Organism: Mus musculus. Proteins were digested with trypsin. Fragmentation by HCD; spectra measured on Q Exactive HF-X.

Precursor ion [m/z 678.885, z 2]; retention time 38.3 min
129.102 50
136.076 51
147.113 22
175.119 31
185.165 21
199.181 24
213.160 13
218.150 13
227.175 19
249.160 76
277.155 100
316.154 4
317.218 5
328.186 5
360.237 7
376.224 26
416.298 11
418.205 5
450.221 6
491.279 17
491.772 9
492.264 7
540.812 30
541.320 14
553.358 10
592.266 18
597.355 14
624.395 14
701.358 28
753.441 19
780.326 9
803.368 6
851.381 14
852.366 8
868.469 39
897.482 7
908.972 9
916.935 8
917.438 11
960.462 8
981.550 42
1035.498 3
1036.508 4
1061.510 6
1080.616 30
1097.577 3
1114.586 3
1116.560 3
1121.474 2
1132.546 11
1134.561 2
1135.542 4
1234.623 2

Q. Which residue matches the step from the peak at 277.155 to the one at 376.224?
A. The residue mass of valine (V) is 99.068, which matches the gap of 99.069.

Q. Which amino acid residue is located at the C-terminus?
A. K, that is, lysine.

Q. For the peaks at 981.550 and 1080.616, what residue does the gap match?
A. The step is 99.066; valine (V) has residue mass 99.068 and matches it.

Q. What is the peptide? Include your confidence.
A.
1. YLVIDEAHRIK (very strong, 99%)

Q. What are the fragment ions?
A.
129.10	y1-H2O
136.08	Imm-Y
147.11	y1
185.17	LV-CO internal
213.16	LV internal
249.16	a2
277.16	b2
328.19	VID internal
376.22	b3
416.30	y3
491.28	y8(2+)
540.81	y9(2+)
553.36	y4
597.36	y10(2+)
624.40	y5
753.44	y6
868.47	y7
981.55	y8
1080.62	y9
1097.58	b9
Likely co-fragmented peptide: RSLSEQPVVDTATATEQAK (3+), giving y2 218.15, b6 701.36, b8 897.48, y10 1035.50, y11 1134.56